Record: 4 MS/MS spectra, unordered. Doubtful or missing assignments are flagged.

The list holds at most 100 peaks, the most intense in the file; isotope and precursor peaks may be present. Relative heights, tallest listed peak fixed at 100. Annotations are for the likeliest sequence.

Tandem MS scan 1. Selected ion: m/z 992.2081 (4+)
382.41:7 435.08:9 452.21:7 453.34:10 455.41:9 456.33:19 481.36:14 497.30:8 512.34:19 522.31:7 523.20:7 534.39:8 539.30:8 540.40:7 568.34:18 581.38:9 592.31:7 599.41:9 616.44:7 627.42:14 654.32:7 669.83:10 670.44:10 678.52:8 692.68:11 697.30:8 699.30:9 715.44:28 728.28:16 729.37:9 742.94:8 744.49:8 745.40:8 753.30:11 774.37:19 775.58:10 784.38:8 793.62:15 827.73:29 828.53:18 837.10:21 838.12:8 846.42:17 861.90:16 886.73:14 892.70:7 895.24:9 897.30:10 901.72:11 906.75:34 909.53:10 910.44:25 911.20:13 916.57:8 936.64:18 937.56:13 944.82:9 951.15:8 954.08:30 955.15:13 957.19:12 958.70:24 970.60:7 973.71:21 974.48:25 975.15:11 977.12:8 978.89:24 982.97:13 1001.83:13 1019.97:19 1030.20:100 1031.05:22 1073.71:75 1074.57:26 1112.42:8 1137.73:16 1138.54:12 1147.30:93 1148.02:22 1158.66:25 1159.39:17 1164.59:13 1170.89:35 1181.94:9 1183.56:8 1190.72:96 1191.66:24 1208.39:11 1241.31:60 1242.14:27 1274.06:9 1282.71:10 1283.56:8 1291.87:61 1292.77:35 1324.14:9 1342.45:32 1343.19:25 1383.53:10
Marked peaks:
m/z 534.39: y5
m/z 697.30: y6
m/z 909.53: y8
m/z 455.41: y8++
m/z 1001.83: y17++
m/z 1030.20: y18++
m/z 1073.71: y19++
m/z 1190.72: y21++
m/z 1241.31: y22++
m/z 1291.87: y23++
m/z 1342.45: y24++
m/z 1170.89: y31+++
m/z 456.33: b4
m/z 1282.71: b11
m/z 1383.53: b12
m/z 742.94: b13++
m/z 793.62: b14++
m/z 910.44: b16++
m/z 954.08: b17++
m/z 654.32: a6
m/z 837.10: b15++ or y14++
m/z 1147.30: y20++ or b21++
m/z 1283.56: b11 iso1
Possible sequences:
1. VDKIPEQDEEVTTTSFSGETVEADRYEPDYTSQAK via the M+1 peak	probable, 90%

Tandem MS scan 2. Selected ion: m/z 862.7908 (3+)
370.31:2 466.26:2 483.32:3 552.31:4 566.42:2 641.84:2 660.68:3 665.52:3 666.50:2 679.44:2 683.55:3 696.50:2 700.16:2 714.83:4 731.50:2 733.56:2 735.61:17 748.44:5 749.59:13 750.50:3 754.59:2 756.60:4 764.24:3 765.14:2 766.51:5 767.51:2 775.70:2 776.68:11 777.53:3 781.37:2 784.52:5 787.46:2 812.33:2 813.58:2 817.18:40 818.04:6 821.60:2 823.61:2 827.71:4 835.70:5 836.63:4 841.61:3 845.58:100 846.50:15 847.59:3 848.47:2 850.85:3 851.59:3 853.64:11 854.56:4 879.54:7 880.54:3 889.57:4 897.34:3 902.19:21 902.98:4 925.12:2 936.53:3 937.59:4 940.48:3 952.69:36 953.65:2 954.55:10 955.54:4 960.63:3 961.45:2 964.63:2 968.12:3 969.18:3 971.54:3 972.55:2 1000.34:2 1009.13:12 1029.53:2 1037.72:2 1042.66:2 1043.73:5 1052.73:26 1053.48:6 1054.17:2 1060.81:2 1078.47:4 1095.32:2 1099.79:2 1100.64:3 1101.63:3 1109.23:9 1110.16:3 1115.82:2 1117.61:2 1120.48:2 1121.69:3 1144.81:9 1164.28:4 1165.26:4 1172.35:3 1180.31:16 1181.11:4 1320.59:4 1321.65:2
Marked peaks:
m/z 971.54: y9
m/z 1042.66: y10
m/z 735.61: y15++
m/z 817.18: y16++
m/z 845.58: y17++
m/z 902.19: y18++
m/z 952.69: y19++
m/z 1009.13: y20++
m/z 1052.73: y21++
m/z 1109.23: y22++
m/z 1144.81: y23++
m/z 1180.31: y24++
m/z 370.31: b4
m/z 483.32: b5
m/z 683.55: b7
m/z 784.52: b8
m/z 954.55: b10
m/z 1117.61: b11
m/z 879.54: b9-H2O
m/z 955.54: b10 iso1
m/z 972.55: y9 iso1
Possible sequences:
1. NIAAISLTIGYPTAASAPHSIAN[Deamidated]GFK	probable, 90%

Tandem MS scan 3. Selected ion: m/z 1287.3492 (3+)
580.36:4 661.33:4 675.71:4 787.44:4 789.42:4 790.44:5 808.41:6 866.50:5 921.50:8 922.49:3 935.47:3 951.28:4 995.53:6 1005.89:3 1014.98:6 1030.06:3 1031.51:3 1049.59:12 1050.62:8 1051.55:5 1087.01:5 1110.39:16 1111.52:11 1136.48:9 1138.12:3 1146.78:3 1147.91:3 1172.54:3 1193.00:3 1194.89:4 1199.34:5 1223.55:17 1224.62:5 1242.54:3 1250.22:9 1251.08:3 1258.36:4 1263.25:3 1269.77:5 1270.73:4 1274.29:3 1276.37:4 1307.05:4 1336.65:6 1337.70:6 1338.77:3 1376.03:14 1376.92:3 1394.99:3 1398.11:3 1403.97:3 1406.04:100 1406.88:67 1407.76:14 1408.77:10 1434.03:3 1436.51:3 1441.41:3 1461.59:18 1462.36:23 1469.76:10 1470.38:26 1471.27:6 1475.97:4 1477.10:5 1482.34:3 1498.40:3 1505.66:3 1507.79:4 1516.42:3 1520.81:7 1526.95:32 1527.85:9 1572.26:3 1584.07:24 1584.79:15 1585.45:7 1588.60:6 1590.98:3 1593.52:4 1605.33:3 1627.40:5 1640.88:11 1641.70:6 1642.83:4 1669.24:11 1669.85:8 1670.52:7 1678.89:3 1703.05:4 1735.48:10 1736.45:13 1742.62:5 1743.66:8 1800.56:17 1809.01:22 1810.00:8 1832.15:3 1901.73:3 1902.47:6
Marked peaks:
m/z 866.50: y6
m/z 995.53: y7
m/z 1110.39: y8
m/z 1223.55: y9
m/z 1336.65: y10
m/z 1520.81: y12
m/z 1136.48: y19++
m/z 1250.22: y21++
m/z 1406.04: y24++
m/z 1470.38: y25++
m/z 1526.95: y26++
m/z 1584.79: y27++
m/z 1640.88: y28++
m/z 1669.24: y29++
m/z 580.36: b5
m/z 808.41: b7
m/z 921.50: b8
m/z 1703.05: b15
m/z 1376.03: b25++
m/z 1735.48: b30++
m/z 1809.01: b31++
m/z 790.44: b7-H2O
m/z 1461.59: y25-H2O++ or y25-NH3++
m/z 922.49: b8 iso1
m/z 1111.52: y8 iso1
m/z 1224.62: y9 iso1
Possible sequences:
1. FIDFGLDLQ[Deamidated]PTIDLLEKPLGILALLDEEC[Carbamidomethyl]WFPK	outside chance, 20%
2. FIDFGLDLQPTIDLLEKPLGILALLDEEC[Carbamidomethyl]WFPK via the M+1 peak	outside chance, 5%

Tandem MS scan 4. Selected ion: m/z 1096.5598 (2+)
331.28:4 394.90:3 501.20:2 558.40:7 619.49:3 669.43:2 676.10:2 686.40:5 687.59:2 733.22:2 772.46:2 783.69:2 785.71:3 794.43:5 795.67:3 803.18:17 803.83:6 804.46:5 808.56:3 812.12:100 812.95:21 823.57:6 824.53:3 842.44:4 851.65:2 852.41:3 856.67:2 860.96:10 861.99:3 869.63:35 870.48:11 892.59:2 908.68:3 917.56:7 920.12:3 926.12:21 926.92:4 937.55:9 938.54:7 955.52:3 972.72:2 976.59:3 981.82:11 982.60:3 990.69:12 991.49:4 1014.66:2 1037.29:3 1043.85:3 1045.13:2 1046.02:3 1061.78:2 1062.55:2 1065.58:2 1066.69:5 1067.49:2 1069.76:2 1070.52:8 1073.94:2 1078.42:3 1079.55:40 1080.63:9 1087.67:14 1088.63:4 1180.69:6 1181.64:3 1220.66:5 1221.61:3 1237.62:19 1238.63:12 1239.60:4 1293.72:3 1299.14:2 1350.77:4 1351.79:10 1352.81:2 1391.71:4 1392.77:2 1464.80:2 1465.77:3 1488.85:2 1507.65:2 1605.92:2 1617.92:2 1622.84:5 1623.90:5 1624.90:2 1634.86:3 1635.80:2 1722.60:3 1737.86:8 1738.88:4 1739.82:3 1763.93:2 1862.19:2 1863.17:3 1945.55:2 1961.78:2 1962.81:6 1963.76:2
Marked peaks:
m/z 331.28: y3
m/z 558.40: y5
m/z 686.40: y6
m/z 823.57: y7
m/z 1066.69: y9
m/z 1180.69: y10
m/z 1237.62: y11
m/z 619.49: y11++
m/z 1350.77: y12
m/z 676.10: y12++
m/z 1464.80: y13
m/z 1622.84: y15
m/z 812.12: y15++
m/z 1737.86: y16
m/z 869.63: y16++
m/z 926.12: y17++
m/z 990.69: y18++
m/z 842.44: b8
m/z 955.52: b9
m/z 1634.86: b15
m/z 669.43: y6-NH3
m/z 1220.66: y11-NH3
m/z 1605.92: y15-NH3
m/z 803.18: y15-H2O++
m/z 981.82: y18-H2O++
m/z 1351.79: b13-H2O
m/z 1488.85: b14-H2O
m/z 937.55: y8 or b9-H2O
m/z 1087.67: parent-H2O++
m/z 687.59: y6 iso1
m/z 1181.64: y10 iso1
m/z 1221.61: y11-NH3 iso1
m/z 1465.77: y13 iso1
m/z 1623.90: y15 iso1
m/z 1635.80: b15 iso1
m/z 1738.88: y16 iso1
Possible sequences:
1. IVEIN[Deamidated]GTNIGNENHQQVVGR	probable, 90%
2. IVEINGTN[Deamidated]IGNENHQQVVGR	outside chance, 5%

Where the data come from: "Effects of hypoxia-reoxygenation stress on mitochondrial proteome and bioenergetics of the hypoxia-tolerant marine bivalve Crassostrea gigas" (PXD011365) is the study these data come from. Sample source (organism): Magallana gigas. For digestion, trypsin was used. Fragments were measured at unit resolution, so match them within 0.5 m/z.